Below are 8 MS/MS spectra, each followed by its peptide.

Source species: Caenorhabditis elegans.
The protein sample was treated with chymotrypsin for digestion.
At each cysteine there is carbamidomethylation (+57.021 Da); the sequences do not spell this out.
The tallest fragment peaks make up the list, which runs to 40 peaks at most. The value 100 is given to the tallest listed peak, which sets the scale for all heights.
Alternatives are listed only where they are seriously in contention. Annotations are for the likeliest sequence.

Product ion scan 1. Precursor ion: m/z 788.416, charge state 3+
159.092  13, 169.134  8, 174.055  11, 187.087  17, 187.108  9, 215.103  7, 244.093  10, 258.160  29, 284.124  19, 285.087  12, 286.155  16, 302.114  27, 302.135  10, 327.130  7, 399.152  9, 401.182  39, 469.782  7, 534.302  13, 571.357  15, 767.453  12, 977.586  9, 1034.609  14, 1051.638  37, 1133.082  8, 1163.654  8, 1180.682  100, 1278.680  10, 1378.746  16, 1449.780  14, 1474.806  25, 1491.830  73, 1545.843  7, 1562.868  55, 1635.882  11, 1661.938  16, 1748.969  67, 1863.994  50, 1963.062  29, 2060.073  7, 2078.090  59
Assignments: 571.357 (y5), 1051.638 (y10), 1180.682 (y11), 1491.830 (y14), 1562.868 (y15), 1661.938 (y16), 1748.969 (y17), 1863.994 (y18), 1963.062 (y19), 2078.090 (y20), 286.155 (b2), 401.182 (b3), 767.453 (y7-NH3), 977.586 (y9-NH3), 1034.609 (y10-NH3), 1163.654 (y11-NH3), 1278.680 (y12-NH3), 1474.806 (y14-NH3), 1545.843 (y15-NH3), 2060.073 (y20-H2O), 258.160 (a2), 187.108 (internal SV), 215.103 (internal DV), 284.124 (internal EGP), 302.114 (internal WD), 302.135 (internal VDS), 399.152 (internal DEGP), 159.092 (immonium W)
Proposed peptides:
1) VWDVDSVAPVDEGPIGRPVRSL: 0.90
Modified residues: none | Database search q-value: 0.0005 | Source protein: Small ribosomal subunit protein RACK1 (rack-1, Q21215) | Observed mass: 2362.226 Da | Residues the ladder does not order: V1-W2, P9-D11, G13-R17, P18-L22

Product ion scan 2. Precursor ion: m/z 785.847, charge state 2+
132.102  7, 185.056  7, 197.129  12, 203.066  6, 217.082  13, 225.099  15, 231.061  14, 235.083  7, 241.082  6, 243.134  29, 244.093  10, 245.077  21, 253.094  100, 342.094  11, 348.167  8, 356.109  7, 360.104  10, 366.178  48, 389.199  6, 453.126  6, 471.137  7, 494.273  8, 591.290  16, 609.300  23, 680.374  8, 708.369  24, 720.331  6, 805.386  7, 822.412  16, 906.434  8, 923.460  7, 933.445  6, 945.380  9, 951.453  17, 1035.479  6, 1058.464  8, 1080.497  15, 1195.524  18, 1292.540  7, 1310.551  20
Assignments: 132.102 (y1), 253.094 (b2), 366.178 (b3), 494.273 (b4), 609.300 (b5), 708.369 (b6), 822.412 (b7), 951.453 (b8), 1080.497 (b9), 1195.524 (b10), 1310.551 (b11), 243.134 (y2-H2O), 235.083 (b2-H2O), 348.167 (b3-H2O), 591.290 (b5-H2O), 805.386 (b7-NH3), 933.445 (b8-H2O), 1292.540 (b11-H2O), 225.099 (a2), 680.374 (a6), 923.460 (a8), 203.066 (internal DD-CO), 217.082 (internal ED-CO), 231.061 (internal DD), 244.093 (internal NE), 245.077 (internal ED), 342.094 (internal EDD-H2O), 360.104 (internal EDD)
Proposed peptides:
1) DHLKDVNEEDDEL: 0.99
Modified residues: none | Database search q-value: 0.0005 | Source protein: Uncharacterized protein R144.12 (R144.12, Q629J5) | Observed mass: 1569.679 Da | Residues the ladder does not order: D1-H2

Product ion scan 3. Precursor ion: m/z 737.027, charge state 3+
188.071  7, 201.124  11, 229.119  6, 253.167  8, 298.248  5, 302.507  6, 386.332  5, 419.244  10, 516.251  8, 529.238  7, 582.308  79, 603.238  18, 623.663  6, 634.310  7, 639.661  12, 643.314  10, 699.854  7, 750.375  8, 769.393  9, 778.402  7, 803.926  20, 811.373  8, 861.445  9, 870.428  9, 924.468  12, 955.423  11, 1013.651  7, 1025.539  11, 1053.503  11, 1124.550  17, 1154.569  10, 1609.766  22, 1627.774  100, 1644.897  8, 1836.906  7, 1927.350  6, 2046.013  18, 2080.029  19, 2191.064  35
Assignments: 582.308 (y4), 811.373 (y6), 924.468 (y7), 1053.503 (y8), 1124.550 (y9), 803.926 (y14^2+), 861.445 (y15^2+), 1836.906 (y16), 2080.029 (y18), 603.238 (b5), 643.314 (b12^2+), 699.854 (b13^2+), 1627.774 (b15), 955.423 (b9-NH3), 634.310 (b12-H2O^2+), 1609.766 (b15-H2O), 201.124 (internal DI-CO), 229.119 (internal DI)
Proposed peptides:
1) ESRDDAARAIAELNDIRMY: 0.99
Modified residues: none | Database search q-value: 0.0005 | Source protein: Eukaryotic translation initiation factor 3 subunit G (eif-3.G, Q19706) | Observed mass: 2208.059 Da | Residues the ladder does not order: S2-R3, A6-I10, N14-D15, I16-Y19

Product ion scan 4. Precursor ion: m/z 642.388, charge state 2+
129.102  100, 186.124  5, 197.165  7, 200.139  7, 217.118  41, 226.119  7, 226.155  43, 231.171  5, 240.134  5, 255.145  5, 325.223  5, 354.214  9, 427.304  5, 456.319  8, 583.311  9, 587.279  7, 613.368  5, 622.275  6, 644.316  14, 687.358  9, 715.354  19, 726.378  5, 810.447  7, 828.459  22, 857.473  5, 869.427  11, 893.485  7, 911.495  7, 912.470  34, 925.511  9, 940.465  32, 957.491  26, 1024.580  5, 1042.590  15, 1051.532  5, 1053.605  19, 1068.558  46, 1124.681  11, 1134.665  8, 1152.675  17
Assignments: 231.171 (y2), 456.319 (y4), 857.473 (y8), 1042.590 (y10), 427.304 (b4), 613.368 (b6), 828.459 (b8), 925.511 (b9), 1053.605 (b10), 1152.675 (b11), 1024.580 (y10-H2O), 810.447 (b8-H2O), 1134.665 (b11-H2O), 1124.681 (a11), 325.223 (internal PKV)
Proposed peptides:
1) KIGKADQSPKVL: 0.99
Modified residues: none | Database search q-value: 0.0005 | Source protein: Glyoxalase 1 (glod-4, Q09253) | Observed mass: 1282.761 Da | Residues the ladder does not order: K1-I2, G3-K4, A5-D6, Q7-S8

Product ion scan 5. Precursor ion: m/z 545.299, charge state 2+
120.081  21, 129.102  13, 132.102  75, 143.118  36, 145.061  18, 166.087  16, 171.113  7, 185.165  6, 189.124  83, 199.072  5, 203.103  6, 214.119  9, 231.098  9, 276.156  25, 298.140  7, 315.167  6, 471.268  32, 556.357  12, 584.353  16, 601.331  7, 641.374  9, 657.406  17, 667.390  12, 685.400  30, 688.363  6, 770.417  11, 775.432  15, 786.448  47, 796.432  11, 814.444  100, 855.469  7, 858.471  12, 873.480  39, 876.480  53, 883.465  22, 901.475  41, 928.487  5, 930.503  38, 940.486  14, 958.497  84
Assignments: 132.102 (y1), 189.124 (y2), 276.156 (y3), 775.432 (y7), 876.480 (y8), 214.119 (b3), 315.167 (b4), 471.268 (b5), 584.353 (b6), 685.400 (b7), 814.444 (b8), 901.475 (b9), 958.497 (b10), 171.113 (y2-H2O), 858.471 (y8-H2O), 667.390 (b7-H2O), 796.432 (b8-H2O), 883.465 (b9-H2O), 940.486 (b10-H2O), 556.357 (a6), 657.406 (a7), 786.448 (a8), 873.480 (a9), 930.503 (a10), 145.061 (internal SG), 203.103 (internal TE-CO), 231.098 (internal TE)
Proposed peptides:
1) GGVTRLTESGL: 0.99
Modified residues: none | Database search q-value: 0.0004 | Source protein: EOG090X04TT (cox-15, Q22251) | Observed mass: 1088.583 Da | Residues the ladder does not order: G1-V3

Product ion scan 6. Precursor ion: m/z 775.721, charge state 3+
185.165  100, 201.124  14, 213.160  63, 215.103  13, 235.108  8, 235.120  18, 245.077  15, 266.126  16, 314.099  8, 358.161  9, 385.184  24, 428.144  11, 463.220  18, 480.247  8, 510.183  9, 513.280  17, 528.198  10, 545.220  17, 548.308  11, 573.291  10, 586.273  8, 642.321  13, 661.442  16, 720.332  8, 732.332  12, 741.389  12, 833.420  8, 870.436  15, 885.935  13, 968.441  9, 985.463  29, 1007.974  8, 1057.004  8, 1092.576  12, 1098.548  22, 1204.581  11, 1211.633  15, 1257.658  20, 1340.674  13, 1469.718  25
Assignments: 385.184 (y3), 513.280 (y4), 642.321 (y5), 741.389 (y6), 870.436 (y7), 985.463 (y8), 1098.548 (y9), 1211.633 (y10), 1469.718 (y12), 1057.004 (y18^2+), 213.160 (b2), 185.165 (a2), 215.103 (internal VD), 245.077 (internal DE), 266.126 (internal HQ), 358.161 (internal VEE)
Proposed peptides:
1) VLVDESNVEELIDEVEKHQT: 0.99
Modified residues: none | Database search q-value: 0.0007 | Source protein: Carbonic anhydrase (bca-2, D3NQA9) | Observed mass: 2324.141 Da | Residues the ladder does not order: V1-L2, V3-V8, H18-T20

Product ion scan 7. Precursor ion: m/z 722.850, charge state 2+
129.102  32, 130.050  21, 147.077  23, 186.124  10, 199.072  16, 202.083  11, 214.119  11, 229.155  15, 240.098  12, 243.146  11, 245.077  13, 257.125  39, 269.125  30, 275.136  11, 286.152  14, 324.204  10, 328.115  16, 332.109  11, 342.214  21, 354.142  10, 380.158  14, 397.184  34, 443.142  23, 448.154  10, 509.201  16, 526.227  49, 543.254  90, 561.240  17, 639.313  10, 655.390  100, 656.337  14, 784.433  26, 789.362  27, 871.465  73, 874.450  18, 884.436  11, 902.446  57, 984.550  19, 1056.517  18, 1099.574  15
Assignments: 655.390 (y6), 784.433 (y7), 871.465 (y8), 984.550 (y9), 1099.574 (y10), 199.072 (b2-H2O), 328.115 (b3-H2O), 443.142 (b4-H2O), 332.109 (internal SED)
Proposed peptides:
1) ESEDLSEPARQAL: 0.90
Modified residues: none | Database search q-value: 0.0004 | Source protein: RRM domain-containing protein (rnp-3, Q21323) | Observed mass: 1443.685 Da | Residues the ladder does not order: E1-E3, P8-L13

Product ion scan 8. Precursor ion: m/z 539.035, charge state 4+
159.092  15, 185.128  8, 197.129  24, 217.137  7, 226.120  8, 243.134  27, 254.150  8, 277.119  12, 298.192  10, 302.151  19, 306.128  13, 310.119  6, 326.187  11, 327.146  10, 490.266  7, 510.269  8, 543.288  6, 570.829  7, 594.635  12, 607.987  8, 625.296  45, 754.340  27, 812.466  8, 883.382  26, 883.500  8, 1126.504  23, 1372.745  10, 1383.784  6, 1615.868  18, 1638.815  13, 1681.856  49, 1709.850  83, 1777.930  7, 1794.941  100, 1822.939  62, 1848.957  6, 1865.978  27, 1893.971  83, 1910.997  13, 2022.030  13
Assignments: 510.269 (b4), 625.296 (b5), 754.340 (b6), 883.382 (b7), 1126.504 (b9), 1638.815 (b13), 1709.850 (b14), 1822.939 (b15), 1893.971 (b16), 2022.030 (b17), 243.134 (y2-NH3), 1681.856 (a14), 1794.941 (a15), 1865.978 (a16), 185.128 (internal AI)
Proposed peptides:
1) [Gln->pyro-Glu]-QRLEDEEKDKVREAIAQL: 0.99
Modified residues: cyclisation to pyroglutamate on the N-terminus | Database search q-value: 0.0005 | Source protein: Uncharacterized protein B0035.15 (B0035.15, Q17439) | Observed mass: 2152.111 Da | Residues the ladder does not order: Q1-E4, K8-D9, K10-E13